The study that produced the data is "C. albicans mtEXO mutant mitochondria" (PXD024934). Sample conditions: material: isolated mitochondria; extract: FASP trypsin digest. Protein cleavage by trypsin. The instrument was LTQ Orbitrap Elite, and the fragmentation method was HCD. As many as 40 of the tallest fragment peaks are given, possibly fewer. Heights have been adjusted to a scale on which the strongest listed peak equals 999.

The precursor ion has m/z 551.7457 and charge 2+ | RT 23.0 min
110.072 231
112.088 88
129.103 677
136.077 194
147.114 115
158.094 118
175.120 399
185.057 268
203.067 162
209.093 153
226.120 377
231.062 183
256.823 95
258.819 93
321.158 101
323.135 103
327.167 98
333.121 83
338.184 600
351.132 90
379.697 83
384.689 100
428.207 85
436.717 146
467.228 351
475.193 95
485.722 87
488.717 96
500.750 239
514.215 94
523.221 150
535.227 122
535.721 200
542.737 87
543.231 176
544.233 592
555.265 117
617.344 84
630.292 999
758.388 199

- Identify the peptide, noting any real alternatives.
  DDNKYEYR (prob. 99%)

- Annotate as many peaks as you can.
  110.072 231 ?
112.088 88 immonium R-NH3
129.103 677 ?
136.077 194 immonium Y
147.114 115 ?
158.094 118 y1-NH3
175.120 399 y1
185.057 268 ?
203.067 162 a2
209.093 153 ?
226.120 377 ?
231.062 183 b2
256.823 95 ?
258.819 93 ?
321.158 101 y2-NH3
323.135 103 ?
327.167 98 ?
333.121 83 ?
338.184 600 y2
351.132 90 ?
379.697 83 y5 2+
384.689 100 ?
428.207 85 y6-NH3 2+
436.717 146 y6 2+
467.228 351 y3
475.193 95 ?
485.722 87 y7-NH3 2+
488.717 96 ?
500.750 239 ?
514.215 94 ?
523.221 150 ?
535.227 122 ?
535.721 200 ?
542.737 87 p-H2O 2+
543.231 176 p-NH3 2+
544.233 592 ?
555.265 117 ?
617.344 84 ?
630.292 999 y4
758.388 199 y5

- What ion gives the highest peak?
  It is y4 at m/z 630.292: the last 4 residues (YEYR), charge 1+.

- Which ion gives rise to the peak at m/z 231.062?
  m/z 231.062 represents b2, namely the first 2 residues (DD), charge 1+.

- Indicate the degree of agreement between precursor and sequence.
  The calculated value is m/z 551.7436, and the resulting error is +3.8 ppm.